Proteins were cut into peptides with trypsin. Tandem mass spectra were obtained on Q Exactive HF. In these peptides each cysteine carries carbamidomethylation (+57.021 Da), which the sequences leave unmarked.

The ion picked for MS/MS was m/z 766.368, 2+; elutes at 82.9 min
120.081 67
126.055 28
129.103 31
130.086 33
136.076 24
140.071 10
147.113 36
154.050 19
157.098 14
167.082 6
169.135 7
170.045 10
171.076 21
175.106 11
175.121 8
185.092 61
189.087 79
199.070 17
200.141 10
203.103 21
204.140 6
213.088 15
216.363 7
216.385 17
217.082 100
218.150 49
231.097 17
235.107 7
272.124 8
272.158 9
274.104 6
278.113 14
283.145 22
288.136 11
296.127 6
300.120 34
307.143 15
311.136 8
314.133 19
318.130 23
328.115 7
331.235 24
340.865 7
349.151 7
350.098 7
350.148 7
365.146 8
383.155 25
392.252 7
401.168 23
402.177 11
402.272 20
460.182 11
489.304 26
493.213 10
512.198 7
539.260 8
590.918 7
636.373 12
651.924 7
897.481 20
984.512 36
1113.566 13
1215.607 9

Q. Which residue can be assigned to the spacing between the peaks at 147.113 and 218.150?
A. Delta = 71.037; match: alanine (A) (residue mass 71.037).

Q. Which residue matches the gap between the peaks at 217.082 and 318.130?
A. Peak-to-peak difference 101.048; matches threonine (T), residue mass 101.048.

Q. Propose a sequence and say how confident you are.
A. SETTESGGFFSAIAK
Confidence: 0.99
Not ruled out: none

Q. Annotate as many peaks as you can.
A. 120.081 imm F; 129.103 y1-H2O; 130.086 y1-NH3; 147.113 y1; 175.106 internal-TT-CO; 185.092 internal-TT-H2O; 189.087 a2; 199.070 b2-H2O; 200.141 y2-H2O; 203.103 internal-TT; 213.088 internal-ET-H2O; 217.082 b2; 218.150 y2; 231.097 internal-ET; 235.107 internal-FS; 274.104 internal-ESG; 300.120 b3-H2O; 318.130 b3; 331.235 y3; 349.151 internal-SGGF; 401.168 b4-H2O; 402.272 y4; 489.304 y5; 636.373 y6; 897.481 y9; 984.512 y10; 1113.566 y11

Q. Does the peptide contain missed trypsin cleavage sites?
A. No.